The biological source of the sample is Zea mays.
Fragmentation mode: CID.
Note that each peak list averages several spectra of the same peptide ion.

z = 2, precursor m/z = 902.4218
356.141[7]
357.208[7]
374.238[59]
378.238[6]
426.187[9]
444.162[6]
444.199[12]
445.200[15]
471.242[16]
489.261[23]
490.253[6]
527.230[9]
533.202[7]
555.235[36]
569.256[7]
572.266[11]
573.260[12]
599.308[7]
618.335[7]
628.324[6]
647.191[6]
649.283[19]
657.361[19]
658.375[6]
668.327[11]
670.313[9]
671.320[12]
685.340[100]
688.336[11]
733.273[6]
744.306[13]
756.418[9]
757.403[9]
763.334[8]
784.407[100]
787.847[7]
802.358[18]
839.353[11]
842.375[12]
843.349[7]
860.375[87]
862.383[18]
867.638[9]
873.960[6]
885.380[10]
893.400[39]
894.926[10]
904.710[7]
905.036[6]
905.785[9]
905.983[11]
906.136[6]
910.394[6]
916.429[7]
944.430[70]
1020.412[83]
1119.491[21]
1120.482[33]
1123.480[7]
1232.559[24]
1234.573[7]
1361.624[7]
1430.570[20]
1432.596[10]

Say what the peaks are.
y4 (374.238), y5 +N[+0.9840] (489.261), y6 +C[+57.0215] (649.283), y7 +N (763.334), y8 +P (860.375), y9 +C[+57.0215] (1020.412), y10 +V (1119.491), y11 +I (1232.559), b4 (444.199), b5 +Q (572.266), b6 +I (685.340), b7 +V (784.407), b8 +C[+57.0215] (944.430), b12 (1430.570), b13++ +G (744.306), y4-NH3 (357.208), y8-NH3 (843.349), b3-NH3 (356.141), b4-H2O (426.187), b5-NH3 (555.235), b6-NH3 (668.327), b10-H2O++ (569.256), a7 (756.418), p-H2O++ (893.400), DEAQ internal (444.162)

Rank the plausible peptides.
KDEAQIVC[+57.0215]PNC[+57.0215]N[+0.9840]GLGK
Estimated confidence: 99%